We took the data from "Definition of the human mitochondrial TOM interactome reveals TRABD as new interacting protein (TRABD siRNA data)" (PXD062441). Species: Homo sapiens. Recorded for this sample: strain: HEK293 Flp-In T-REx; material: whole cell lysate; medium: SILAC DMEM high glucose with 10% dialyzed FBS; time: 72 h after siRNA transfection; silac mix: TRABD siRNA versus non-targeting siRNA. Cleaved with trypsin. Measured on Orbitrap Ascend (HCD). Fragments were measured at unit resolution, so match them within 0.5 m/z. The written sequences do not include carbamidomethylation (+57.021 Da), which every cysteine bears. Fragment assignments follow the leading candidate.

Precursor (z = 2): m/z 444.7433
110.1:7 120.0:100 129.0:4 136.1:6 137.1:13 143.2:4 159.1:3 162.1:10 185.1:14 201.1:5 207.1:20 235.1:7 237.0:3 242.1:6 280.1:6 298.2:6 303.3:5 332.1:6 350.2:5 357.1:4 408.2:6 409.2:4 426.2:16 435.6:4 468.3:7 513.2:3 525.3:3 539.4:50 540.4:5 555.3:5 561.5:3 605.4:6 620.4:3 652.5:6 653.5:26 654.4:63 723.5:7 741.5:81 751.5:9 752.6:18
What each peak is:
ion	m/z
y(1) +R(+10)	185.1
y(2) +I	298.2
y(3) +Q	426.2
y(4) +I	539.4
y(5) +D	654.4
y(6) +S	741.5
b(2) +FS	235.1
b(3) +D	350.2
y(3)-18	408.2
b(3)-18	332.1
a(2)	207.1
y(4)+i	540.4
Suggested sequence: FSDIQIR(+10) (0.99)
PTMs: a heavy SILAC label on R7 | Formula: C33[13C]6H63N7[15N]4O12 | Calculated mass: 887.4740 Da | Precursor error: -2.2 ppm | Matched intensity: 50% | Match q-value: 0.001 | Organism: Homo sapiens | Neutral mass: 887.472 Da